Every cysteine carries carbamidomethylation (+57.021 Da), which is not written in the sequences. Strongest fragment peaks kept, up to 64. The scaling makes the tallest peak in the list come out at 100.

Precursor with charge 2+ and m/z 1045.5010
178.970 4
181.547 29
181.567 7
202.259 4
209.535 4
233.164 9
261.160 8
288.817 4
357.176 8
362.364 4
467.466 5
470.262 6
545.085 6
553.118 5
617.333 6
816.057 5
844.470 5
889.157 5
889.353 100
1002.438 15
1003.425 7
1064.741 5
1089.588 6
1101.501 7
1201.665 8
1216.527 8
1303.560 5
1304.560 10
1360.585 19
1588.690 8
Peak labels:
889.353: y7
1002.438: y8
1101.501: y9
1216.527: y10
1303.560: y11
1360.585: y12
1588.690: y14
261.160: b2
617.333: b5
1201.665: b11
233.164: a2
357.176: int. LQD
470.262: int. ILQD
Proposed peptide: FILQDLGSDVIPEDDEER (0.99)
Mods: none
Chemical formula: C90H140N22O35
Monoisotopic mass: 2088.9851 Da
Error: +1.1 ppm
Bonds covered: 9 of 17
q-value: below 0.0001
Measured neutral mass: 2088.987 Da
Order not fixed by the main ion series: F1-I2, L3-Q4, P12-R18

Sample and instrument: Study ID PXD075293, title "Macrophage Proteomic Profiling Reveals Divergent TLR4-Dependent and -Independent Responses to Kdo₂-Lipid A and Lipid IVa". The sample analysed here came from Mus musculus. Recorded for this sample: strain: immortalized bone-marrow-derived macrophages (iBMDM); material: cells; genotype: wild type; treatment: Pam3CSK4 priming then transfected Kdo2-lipid A (double stimulation); time: 6 h priming then 24 h transfection. The proteins were cleaved with trypsin. Which instrument and fragmentation? LTQ Orbitrap Elite and HCD.